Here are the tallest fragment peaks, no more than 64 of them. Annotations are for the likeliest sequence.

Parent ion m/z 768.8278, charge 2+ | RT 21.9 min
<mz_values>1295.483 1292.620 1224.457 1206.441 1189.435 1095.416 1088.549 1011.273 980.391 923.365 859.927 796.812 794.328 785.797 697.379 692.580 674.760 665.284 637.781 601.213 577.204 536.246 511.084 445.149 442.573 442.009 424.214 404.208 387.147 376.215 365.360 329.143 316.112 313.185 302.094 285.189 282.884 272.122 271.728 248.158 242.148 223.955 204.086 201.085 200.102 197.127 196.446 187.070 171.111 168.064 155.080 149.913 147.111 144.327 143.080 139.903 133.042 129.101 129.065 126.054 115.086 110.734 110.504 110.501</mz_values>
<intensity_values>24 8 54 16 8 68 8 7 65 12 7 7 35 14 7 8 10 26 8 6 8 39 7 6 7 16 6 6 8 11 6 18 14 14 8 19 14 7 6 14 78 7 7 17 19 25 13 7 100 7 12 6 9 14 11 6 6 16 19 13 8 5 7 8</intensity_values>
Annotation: 171.111 b2, 242.148 b3, 1095.416 y9, 980.391 y8, 1224.457 y10, 536.246 y4, 794.328 y6, 665.284 y5, 1295.483 y11, 200.102 int. GAA, 285.189 a4, 129.065 int. GA, 329.143 int. GAAE, 201.085 int. AE, 1206.441 y10-H2O, 129.101 y1-H2O, 313.185 b4, 248.158 y2, 316.112 int. AED, 923.365 y7, 376.215 y3, 143.080 int. AA, 674.760 y12-H2O²⁺, 147.111 y1, 115.086 int. AA-CO, 387.147 int. AAED, 302.094 int. EDG, 187.070 int. GE, 272.122 int. AAE, 424.214 b5-H2O, 445.149 int. GEEE, 133.042 immonium C(cam)
Candidates:
1. LGAAEDGEEEC[Carbamidomethyl]QTK, probability 99%
Monoisotopic mass: 1535.6410 Da | Share of listed intensity explained: 73% | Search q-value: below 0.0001 | Measured neutral mass: 1535.641 Da | Stretches of unproven order: L1-G2

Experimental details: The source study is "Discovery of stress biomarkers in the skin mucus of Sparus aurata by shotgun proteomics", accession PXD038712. Taxon: Sparus aurata. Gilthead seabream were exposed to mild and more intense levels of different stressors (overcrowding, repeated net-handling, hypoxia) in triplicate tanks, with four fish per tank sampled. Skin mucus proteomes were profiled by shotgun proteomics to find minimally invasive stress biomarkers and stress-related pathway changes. Sample conditions: material: skin mucus; treatment: repeated net-handling. Proteolysis: trypsin. For these measurements the instrument was Q Exactive.